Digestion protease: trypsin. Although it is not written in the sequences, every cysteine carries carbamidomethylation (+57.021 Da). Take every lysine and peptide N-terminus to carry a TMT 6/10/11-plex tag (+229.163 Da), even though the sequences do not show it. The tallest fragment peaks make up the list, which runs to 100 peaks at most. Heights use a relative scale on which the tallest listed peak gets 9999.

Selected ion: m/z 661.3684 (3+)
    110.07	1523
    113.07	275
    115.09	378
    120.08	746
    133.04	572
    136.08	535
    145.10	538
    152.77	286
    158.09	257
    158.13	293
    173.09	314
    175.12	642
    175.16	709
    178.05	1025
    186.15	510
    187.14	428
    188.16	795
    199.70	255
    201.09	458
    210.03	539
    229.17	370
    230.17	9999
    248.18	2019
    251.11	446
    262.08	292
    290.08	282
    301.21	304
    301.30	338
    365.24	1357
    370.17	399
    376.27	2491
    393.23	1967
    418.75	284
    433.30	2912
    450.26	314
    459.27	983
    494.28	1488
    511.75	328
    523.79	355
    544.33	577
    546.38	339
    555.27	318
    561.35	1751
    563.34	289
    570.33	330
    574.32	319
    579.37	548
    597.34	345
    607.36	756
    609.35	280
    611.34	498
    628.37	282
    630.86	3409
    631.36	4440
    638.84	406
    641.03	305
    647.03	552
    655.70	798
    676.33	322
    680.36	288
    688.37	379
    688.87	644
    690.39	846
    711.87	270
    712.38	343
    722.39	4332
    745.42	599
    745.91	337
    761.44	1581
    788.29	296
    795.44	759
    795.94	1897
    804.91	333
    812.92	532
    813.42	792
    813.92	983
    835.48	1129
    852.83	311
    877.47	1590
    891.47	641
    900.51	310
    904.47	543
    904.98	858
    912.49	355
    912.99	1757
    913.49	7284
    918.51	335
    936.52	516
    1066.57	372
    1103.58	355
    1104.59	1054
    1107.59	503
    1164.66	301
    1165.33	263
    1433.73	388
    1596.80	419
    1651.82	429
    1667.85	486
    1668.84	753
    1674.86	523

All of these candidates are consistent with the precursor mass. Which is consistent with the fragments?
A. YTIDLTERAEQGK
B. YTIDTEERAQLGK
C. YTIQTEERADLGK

Choice A, YTIDLTERAEQGK.

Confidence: high, 99%
Ions assigned: immonium Y (136.08); whole tag (230.17); a1 (365.24); y1 (376.27); b1 (393.23); y2 (433.30); y6 2+ (459.27); b2 (494.28); y7 2+ (523.79); y3-NH3 (544.33); y3 (561.35); y8 2+ (574.32); a3 (579.37); b3 (607.36); b8 2+ (611.34); y9 2+ (630.86); y9 2+ M+1 (631.36); prec-NH3 3+ (655.70); y10 2+ (688.37); y4 (690.39); b4 (722.39); y5 (761.44); y12 2+ (795.44); b5 (835.48); y6-NH3 (900.51); b6-H2O (918.51); b6 (936.52)